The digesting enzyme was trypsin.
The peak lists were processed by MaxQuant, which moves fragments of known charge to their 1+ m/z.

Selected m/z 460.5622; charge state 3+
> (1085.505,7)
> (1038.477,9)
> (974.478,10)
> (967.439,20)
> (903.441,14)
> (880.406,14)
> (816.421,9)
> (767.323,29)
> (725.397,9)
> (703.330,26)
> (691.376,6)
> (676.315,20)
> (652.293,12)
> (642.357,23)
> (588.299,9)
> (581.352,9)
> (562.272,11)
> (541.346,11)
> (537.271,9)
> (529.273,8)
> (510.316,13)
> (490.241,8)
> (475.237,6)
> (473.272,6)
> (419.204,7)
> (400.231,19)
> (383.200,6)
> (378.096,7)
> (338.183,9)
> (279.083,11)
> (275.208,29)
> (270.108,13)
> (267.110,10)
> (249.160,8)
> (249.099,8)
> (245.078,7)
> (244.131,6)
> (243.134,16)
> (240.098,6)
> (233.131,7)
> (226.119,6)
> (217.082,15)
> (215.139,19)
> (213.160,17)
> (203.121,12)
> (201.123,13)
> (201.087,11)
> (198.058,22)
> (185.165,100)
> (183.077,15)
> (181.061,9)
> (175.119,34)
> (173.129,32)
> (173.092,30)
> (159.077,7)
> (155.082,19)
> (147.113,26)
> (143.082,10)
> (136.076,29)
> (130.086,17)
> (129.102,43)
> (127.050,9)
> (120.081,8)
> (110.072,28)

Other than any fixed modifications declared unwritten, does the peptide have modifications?
Yes; oxidation on M9.

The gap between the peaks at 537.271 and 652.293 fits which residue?
That is a gap of 115.022, so it matches aspartate (D) (residue mass 115.027).

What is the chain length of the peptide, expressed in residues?
Its length is 12 residues.

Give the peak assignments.
129.10 is y1-H2O, 130.09 is y1-NH3, 147.11 is y1, 185.17 is a2, 213.16 is b2, 275.21 is y2, 378.10 is DDM(ox) internal, 473.27 is y4-CH4SO, 537.27 is y4, 588.30 is y5-CH4SO, 652.29 is y5, 703.33 is y6-CH4SO, 767.32 is y6, 880.41 is y7, 903.44 is y8-CH4SO, 967.44 is y8, 974.48 is y9-CH4SO, 1038.48 is y9

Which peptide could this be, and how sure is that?
VIEASLDDM(ox)DKK
ID confidence: very strong, 99%
Also possible: nothing close

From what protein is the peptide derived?
MICOS complex subunit MIC60 (LOC118270324, A0A9R0D698, Spodoptera frugiperda), residues 239 to 250.

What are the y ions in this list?
y1, y2, y4, y5, y6, y7, y8 and y9.

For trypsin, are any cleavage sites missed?
1: after K11.

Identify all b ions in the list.
b2.